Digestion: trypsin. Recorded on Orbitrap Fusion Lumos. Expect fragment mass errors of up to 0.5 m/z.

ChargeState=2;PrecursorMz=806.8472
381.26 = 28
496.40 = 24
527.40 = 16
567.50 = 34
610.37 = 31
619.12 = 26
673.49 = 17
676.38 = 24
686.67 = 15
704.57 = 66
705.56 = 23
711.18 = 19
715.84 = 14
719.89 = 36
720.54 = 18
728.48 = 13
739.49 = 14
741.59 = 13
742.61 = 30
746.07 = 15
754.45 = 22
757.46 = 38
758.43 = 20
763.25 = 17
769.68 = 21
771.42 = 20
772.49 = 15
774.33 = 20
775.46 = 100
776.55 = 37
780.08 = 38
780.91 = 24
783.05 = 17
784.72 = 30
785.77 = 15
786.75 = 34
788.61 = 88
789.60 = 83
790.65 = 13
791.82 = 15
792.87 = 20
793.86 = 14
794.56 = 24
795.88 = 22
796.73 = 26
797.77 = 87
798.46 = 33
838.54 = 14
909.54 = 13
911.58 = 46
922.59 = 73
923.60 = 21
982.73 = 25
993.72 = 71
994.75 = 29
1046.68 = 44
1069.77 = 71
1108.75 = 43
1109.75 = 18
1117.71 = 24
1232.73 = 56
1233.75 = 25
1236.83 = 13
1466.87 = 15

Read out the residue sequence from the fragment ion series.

A neutral mass of 1611.680 Da follows from the precursor at m/z 806.8472 with charge 2+.

y series from the C-terminal end, starting value H2O + H+ (19.018):
y? 496.40: +477.38 = an unassigned stretch
y? 567.50: +71.10 = A
y? 704.57: +137.07 = H
y? 775.46: +70.89 = A
y? 922.59: +147.13 = F
y? 993.72: +71.13 = A
y? 1108.75: +115.03 = D
y? 1236.83: +128.08 = K/Q
End of the y ladder to MH+: 375.86 = an unassigned stretch

The b-ion series, read from the N-terminus, with a start of 1.007 (one proton):
b? 838.54: +837.53 = an unassigned stretch
b? 909.54: +71.00 = A
b? 1046.68: +137.14 = H
b? 1117.71: +71.03 = A
b? 1232.73: +115.02 = D
b? 1466.87: +234.14 = an unassigned stretch
From the final b ion to the full peptide (MH+, water subtracted): 127.81 = K/Q

So far the sequence reads [gap 375.86](K/Q)DAFAHAD[gap 234.14](K/Q), with masses in place of the unread parts.

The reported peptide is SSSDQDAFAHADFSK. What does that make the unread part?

Gap 375.86 -> SSSD (376.123)
Gap 234.14 -> FS (234.100)
Calculated mass 1611.680 Da; observed 1611.680 Da.

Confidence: 0.99
Assignments: y4 = 496.40, y5 = 567.50, y6 = 704.57, y7 = 775.46, y8 = 922.59, y9 = 993.72, y10 = 1108.75, y11 = 1236.83, y11++ = 619.12, y13++ = 719.89, b8 = 838.54, b9 = 909.54, b10 = 1046.68, b11 = 1117.71, b12 = 1232.73, b14 = 1466.87, y13-H2O++ = 711.18, b7-H2O = 673.49, precursor-H2O++ = 797.77, y6 13C = 705.56, y7 13C = 776.55, y8 13C = 923.60, y9 13C = 994.75, y10 13C = 1109.75, b12 13C = 1233.75